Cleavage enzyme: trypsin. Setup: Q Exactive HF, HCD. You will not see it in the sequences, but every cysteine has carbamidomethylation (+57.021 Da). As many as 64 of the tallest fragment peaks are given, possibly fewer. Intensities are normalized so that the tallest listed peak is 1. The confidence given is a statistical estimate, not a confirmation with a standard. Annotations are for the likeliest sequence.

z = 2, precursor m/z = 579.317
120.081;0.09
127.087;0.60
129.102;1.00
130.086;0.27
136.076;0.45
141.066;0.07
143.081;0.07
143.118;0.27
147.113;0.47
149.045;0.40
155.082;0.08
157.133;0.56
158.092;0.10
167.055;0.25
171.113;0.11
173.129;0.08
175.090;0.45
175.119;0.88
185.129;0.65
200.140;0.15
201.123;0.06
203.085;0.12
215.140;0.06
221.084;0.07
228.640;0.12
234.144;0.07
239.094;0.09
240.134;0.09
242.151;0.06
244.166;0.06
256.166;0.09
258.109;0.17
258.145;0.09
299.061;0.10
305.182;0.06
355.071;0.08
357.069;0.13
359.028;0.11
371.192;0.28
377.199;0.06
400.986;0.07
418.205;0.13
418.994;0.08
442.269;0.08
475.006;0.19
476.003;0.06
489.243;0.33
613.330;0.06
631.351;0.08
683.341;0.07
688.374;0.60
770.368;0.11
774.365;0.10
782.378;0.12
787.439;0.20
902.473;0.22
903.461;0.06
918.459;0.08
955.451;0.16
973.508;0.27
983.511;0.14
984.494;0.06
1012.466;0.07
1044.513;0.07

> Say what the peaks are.
157.133 = a2 | 158.092 = y1-NH3 | 175.119 = y1 | 185.129 = b2 | 256.166 = b3 | 258.109 = int AAD | 371.192 = b4 | 418.205 = y4 | 489.243 = y5 | 631.351 = y6 | 688.374 = y7 | 787.439 = y8 | 902.473 = y9 | 973.508 = y10 | 983.511 = b11

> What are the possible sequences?
LAADVGK[Methyl]AGADR (0.90)

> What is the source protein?
ADP/ATP translocase (SLC25A5, A0A8V0YK37), residues 205 to 216 (not unique: other genes encoding it, 2).

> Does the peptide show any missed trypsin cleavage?
No site was missed.